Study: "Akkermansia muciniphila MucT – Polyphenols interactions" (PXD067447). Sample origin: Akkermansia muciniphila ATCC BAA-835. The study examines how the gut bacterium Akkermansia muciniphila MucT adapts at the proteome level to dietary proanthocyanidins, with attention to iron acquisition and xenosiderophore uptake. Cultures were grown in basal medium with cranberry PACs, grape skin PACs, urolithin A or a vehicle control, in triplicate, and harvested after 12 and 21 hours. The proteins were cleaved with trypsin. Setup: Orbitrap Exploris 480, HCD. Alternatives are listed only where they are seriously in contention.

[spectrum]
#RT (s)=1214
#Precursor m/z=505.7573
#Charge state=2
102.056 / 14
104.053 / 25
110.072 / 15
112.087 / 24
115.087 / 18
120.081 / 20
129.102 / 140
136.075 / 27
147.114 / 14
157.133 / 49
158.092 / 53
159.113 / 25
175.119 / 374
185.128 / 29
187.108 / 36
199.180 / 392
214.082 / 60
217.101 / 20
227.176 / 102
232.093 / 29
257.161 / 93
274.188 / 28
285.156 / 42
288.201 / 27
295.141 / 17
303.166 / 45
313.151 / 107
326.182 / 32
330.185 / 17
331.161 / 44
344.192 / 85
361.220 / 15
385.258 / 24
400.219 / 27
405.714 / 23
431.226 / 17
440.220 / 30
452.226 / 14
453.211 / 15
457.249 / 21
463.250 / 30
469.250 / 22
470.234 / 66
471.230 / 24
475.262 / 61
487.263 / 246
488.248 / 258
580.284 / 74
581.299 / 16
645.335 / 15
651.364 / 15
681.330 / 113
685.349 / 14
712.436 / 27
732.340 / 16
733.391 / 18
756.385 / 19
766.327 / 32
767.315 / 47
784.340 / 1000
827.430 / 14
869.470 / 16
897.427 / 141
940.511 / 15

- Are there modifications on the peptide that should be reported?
  None.

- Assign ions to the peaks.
  * 175.119 = y1 +R
* 580.284 = y5
* 681.330 = y6 +T
* 784.340 = y7 +C
* 897.427 = y8 +I
* 227.176 = b2 +II
* 330.185 = b3 +C
* 488.248 = b5 +TG
* 158.092 = y1-NH3
* 766.327 = y7-H2O
* 767.315 = y7-NH3
* 732.340 = b7-NH3
* 199.180 = a2
* 217.101 = IC internal
* 112.087 = Imm-R-NH3
* 120.081 = Imm-F

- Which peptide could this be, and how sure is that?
  IICTGNFSR
Confidence: almost certain

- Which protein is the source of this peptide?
  UDP-galactopyranose mutase (Amuc_1072, B2UR13), residues 308 to 316.

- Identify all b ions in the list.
  b2, b3 and b5.

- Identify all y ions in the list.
  y1, y5, y6, y7 and y8.

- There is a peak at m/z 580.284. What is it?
  The peak at m/z 580.284 is assigned to y5, which represents the last 5 residues (GNFSR), charge 1+.